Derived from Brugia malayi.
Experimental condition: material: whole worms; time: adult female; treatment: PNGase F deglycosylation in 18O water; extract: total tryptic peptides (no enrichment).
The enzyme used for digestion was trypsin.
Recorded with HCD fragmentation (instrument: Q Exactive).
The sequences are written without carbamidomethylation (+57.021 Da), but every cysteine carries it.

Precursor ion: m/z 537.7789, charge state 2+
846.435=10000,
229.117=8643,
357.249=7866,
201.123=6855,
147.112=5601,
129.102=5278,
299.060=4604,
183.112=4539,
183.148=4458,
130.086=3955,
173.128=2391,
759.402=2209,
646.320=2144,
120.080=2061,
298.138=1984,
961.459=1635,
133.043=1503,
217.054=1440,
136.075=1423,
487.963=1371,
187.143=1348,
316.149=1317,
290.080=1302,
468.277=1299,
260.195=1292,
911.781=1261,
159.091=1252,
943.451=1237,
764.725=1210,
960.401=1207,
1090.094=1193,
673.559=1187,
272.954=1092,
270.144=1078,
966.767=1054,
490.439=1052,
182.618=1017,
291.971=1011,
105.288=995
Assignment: LDSLCEPLK
Match confidence: firm, 99%
Modifications: only the fixed ones | Elemental formula: C46H79N11O16S | Mass error: +0.5 ppm | Matched intensity: 63% | Bond coverage: 7 of 8 | Organism: Brugia malayi | Order not shown by the fragments: C5-E6
Assigned peaks: y1 at 147.112, y2 at 260.195, y3 at 357.249, y5 at 646.320, y6 at 759.402, y7 at 846.435, y8 at 961.459, b2 at 229.117, b3 at 316.149, y1-H2O at 129.102, y1-NH3 at 130.086, y4-H2O at 468.277, y8-H2O at 943.451, b3-H2O at 298.138, a2 at 201.123, int. CE at 290.080, imm C(cam) at 133.043